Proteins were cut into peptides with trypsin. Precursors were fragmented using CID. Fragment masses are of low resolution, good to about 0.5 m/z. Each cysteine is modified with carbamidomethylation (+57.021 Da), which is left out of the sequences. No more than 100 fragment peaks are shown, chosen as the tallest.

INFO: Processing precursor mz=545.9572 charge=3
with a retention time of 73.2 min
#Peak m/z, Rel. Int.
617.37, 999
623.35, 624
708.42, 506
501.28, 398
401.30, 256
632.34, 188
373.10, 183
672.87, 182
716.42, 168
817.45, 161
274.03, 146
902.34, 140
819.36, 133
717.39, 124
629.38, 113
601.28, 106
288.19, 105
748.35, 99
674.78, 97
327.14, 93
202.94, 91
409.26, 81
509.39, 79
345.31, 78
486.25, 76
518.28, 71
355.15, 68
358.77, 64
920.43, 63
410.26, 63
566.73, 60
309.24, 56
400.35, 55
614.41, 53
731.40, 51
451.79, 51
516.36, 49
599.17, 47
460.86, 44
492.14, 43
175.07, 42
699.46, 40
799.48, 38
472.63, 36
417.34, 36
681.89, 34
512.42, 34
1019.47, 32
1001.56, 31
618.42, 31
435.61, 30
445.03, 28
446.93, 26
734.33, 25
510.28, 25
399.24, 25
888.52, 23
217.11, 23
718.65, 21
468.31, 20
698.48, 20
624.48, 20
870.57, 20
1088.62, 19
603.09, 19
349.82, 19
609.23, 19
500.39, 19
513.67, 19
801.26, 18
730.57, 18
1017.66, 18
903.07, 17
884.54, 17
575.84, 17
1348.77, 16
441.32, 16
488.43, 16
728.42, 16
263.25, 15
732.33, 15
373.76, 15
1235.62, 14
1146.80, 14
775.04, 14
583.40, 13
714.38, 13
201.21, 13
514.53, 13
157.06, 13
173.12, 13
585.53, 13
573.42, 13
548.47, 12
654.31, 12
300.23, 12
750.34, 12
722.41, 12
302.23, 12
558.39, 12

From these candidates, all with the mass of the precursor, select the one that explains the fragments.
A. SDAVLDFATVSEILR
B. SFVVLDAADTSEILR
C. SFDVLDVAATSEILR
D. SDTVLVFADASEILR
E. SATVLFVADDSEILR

Choose A, SDAVLDFATVSEILR.

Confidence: 0.99
Fragment ions: b2 at 202.94, b3 at 274.03, y2 at 288.19, y5^2+ at 309.24, b4-H2O at 355.15, y6^2+ at 358.77, b4 at 373.10, y7-H2O^2+ at 400.35, y3 at 401.30, y7^2+ at 409.26, y8^2+ at 445.03, b9-H2O^2+ at 451.79, b9^2+ at 460.86, b5-H2O at 468.31, b5 at 486.25, b10-H2O^2+ at 501.28, y9-H2O^2+ at 509.39, y9^2+ at 518.28, b6 at 601.28, y5 at 617.37, y11-H2O^2+ at 623.35, y11^2+ at 632.34, y12-H2O^2+ at 672.87, b13^2+ at 674.78, y12^2+ at 681.89, y6-H2O at 698.48, y6-NH3 at 699.46, y13-H2O^2+ at 708.42, y6 at 716.42, b14^2+ at 731.40, b7 at 748.35, y7-H2O at 799.48, y7 at 817.45, b8 at 819.36, y8 at 888.52, b9-H2O at 902.34, b9 at 920.43, b10-H2O at 1001.56, b10 at 1019.47, b12 at 1235.62